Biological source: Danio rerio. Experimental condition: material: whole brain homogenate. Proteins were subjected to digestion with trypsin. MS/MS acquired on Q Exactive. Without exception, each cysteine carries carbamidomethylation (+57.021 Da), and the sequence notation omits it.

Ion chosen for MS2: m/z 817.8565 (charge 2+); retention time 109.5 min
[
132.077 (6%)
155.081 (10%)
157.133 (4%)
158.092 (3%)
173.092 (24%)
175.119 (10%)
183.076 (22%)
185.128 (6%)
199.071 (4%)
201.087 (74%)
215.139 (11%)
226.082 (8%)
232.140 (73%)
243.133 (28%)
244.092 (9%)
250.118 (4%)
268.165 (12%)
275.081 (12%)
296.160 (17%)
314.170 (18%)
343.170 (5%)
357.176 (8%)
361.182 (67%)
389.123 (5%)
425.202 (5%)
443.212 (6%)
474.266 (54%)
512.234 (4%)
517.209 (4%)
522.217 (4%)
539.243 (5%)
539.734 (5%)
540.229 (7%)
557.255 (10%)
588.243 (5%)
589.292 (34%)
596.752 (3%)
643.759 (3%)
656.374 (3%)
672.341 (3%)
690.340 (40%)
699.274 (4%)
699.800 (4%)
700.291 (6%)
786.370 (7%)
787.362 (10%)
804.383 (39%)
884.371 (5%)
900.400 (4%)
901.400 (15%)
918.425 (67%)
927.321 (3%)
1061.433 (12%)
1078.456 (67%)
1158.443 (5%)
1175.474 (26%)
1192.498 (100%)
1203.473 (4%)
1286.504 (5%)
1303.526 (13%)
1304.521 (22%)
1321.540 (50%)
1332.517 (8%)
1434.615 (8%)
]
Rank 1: EALENCNNTDIEGR (confidence 0.99)
Mods: only the fixed ones; Mass error: -1.1 ppm; Explained intensity: 91%; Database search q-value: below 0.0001; Precursor neutral mass: 1633.698 Da; Order not fixed by the main ion series: E1-A2
Fragment assignments: 157.133 is internal AL-CO; 158.092 is y1-NH3; 173.092 is a2; 175.119 is y1; 183.076 is b2-H2O; 185.128 is internal AL; 201.087 is b2; 215.139 is internal LE-CO; 226.082 is internal EN-H2O; 232.140 is y2; 243.133 is internal LE; 244.092 is internal EN; 275.081 is internal NC; 296.160 is b3-H2O; 314.170 is b3; 343.170 is y3-H2O; 357.176 is internal LEN; 361.182 is y3; 389.123 is internal NCN; 425.202 is b4-H2O; 443.212 is b4; 474.266 is y4; 517.209 is internal LENC; 539.243 is b5-H2O; 539.734 is y9 2+; 540.229 is b5-NH3; 557.255 is b5; 588.243 is y10-NH3 2+; 589.292 is y5; 596.752 is y10 2+; 690.340 is y6; 699.274 is b6-H2O; 786.370 is y7-H2O; 787.362 is y7-NH3; 804.383 is y7; 901.400 is y8-NH3; 918.425 is y8; 1061.433 is y9-NH3; 1078.456 is y9; 1175.474 is y10-NH3; 1192.498 is y10; 1303.526 is y11-H2O; 1304.521 is y11-NH3; 1321.540 is y11; 1434.615 is y12